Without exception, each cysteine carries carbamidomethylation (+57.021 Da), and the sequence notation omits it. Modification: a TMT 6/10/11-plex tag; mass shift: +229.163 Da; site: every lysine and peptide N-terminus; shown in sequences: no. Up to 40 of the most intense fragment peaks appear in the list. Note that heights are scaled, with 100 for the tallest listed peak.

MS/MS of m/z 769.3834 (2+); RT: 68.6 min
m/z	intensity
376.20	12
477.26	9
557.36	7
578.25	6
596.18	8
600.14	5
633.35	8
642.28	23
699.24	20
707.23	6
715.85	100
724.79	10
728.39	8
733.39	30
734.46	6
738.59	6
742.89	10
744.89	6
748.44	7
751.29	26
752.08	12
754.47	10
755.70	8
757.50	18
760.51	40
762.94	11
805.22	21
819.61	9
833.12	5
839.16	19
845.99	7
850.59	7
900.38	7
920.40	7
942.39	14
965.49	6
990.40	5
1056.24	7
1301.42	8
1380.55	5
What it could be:
1) NAANVGWNGSTFA 85%
Mods: only the fixed ones
Calculated mass: 1536.7524 Da
Cleavages seen: 4 of 12
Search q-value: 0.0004
Protein: Macrophage migration inhibitory factor (Mif, P34884)
Location: 103-115
Termini: one end was not made by the enzyme
Interpreted peaks:
376.20	12	?
477.26	9	?
557.36	7	?
578.25	6	y6-H2O
596.18	8	y6
600.14	5	b4
633.35	8	?
642.28	23	?
699.24	20	b5
707.23	6	?
715.85	100	?
724.79	10	?
728.39	8	a6
733.39	30	?
734.46	6	?
738.59	6	?
742.89	10	?
744.89	6	?
748.44	7	?
751.29	26	?
752.08	12	?
754.47	10	?
755.70	8	?
757.50	18	?
760.51	40	parent-H2O 2+
762.94	11	?
805.22	21	?
819.61	9	?
833.12	5	?
839.16	19	y8
845.99	7	?
850.59	7	?
900.38	7	?
920.40	7	y9-H2O
942.39	14	b7
965.49	6	?
990.40	5	?
1056.24	7	?
1301.42	8	b11
1380.55	5	?

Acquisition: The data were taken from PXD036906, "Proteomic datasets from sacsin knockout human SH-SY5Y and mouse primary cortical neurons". Sample from Mus musculus. Proteins were subjected to digestion with trypsin. Peptides were fragmented with CID. Fragment masses are of low resolution, good to about 0.5 m/z.